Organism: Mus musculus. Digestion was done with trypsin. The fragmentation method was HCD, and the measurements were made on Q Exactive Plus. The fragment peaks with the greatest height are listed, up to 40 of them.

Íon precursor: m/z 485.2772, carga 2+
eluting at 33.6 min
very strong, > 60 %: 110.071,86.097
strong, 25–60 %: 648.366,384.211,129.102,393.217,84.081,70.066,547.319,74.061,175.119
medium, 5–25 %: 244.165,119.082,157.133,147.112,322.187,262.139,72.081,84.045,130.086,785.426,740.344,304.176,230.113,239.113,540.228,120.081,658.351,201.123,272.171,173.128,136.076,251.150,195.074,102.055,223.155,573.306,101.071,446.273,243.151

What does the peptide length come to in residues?
Length: 9 residues.

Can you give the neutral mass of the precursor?
968.540 Da, i.e. (m/z − 1.00728) × 2.

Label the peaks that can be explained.
175.119 y1 | 446.273 y4 | 547.319 y5 | 648.366 y6 | 785.426 y7 | 393.217 y7++ | 322.187 b3 | 384.211 y7-H2O++ | 304.176 b3-H2O | 157.133 a2 | 173.128 internal-SL-CO | 201.123 internal-SL | 223.155 internal-LH-CO | 239.113 internal-HT | 251.150 internal-LH | 74.061 imm(T) | 86.097 imm(L/I) | 110.071 imm(H)

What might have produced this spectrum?
ALHTTASLR, very high